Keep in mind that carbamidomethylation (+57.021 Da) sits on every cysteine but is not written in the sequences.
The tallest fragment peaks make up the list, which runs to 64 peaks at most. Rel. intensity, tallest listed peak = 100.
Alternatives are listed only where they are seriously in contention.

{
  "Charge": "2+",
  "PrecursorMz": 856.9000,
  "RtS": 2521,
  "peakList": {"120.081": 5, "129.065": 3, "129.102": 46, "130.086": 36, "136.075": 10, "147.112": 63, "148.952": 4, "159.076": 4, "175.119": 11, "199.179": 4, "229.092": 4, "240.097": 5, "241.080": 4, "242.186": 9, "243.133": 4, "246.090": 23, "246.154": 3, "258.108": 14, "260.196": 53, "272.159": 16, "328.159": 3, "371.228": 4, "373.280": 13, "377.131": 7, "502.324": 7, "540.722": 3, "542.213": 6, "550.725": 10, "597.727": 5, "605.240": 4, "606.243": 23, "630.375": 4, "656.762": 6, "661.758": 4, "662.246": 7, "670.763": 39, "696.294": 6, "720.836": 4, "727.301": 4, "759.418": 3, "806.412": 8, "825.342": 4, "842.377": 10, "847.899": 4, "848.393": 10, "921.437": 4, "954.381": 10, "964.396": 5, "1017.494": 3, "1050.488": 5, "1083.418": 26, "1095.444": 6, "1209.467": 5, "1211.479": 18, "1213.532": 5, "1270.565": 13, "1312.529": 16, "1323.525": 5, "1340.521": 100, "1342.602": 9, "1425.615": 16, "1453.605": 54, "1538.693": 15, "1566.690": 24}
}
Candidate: MNMYREEEQEIIK [99%]
PTMs: none; Matched intensity: 80%; Bonds covered: 10 of 12; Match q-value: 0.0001; Order taken from the database: M1-N2, Y4-R5
Assigned peaks:
1340.521 b10
147.112 y1
1453.605 b11
260.196 y2
129.102 y1-H2O
670.763 b10 2+
130.086 y1-NH3
1083.418 b8
1566.690 b12
246.090 b2
606.243 b9 2+
1211.479 b9
1425.615 a11
1312.529 a10
1538.693 a12
258.108 int. EQ
373.280 y3
954.381 b7
136.075 immonium Y
848.393 prec-NH3 2+
242.186 y2-H2O
377.131 b3
662.246 b10-NH3 2+
502.324 y4
542.213 b8 2+
696.294 b5
240.097 int. EQ-H2O
597.727 b9-NH3 2+
661.758 b10-H2O 2+
847.899 prec-H2O 2+
825.342 b6
243.133 int. EI
630.375 y5
727.301 b11 2+
759.418 y6
Apparently also in the isolation window: TGLVAGYEDGSFRPDK (2+, m/z 856.42): b2 159.076, b3 272.159, b4 371.228, y7 806.412, y8 921.437, y9 1050.488, y11 1270.565

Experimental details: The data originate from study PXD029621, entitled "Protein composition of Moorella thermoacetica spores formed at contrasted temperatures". Taxonomy: Moorella thermoacetica ATCC 39073. The sample: strain: ATCC 39073; material: spores; treatment: sporulation at 55 °C; medium: meat liver agar; extract: total spore protein extract. The digest was prepared with trypsin. Data were collected with HCD fragmentation on Exactive Plus.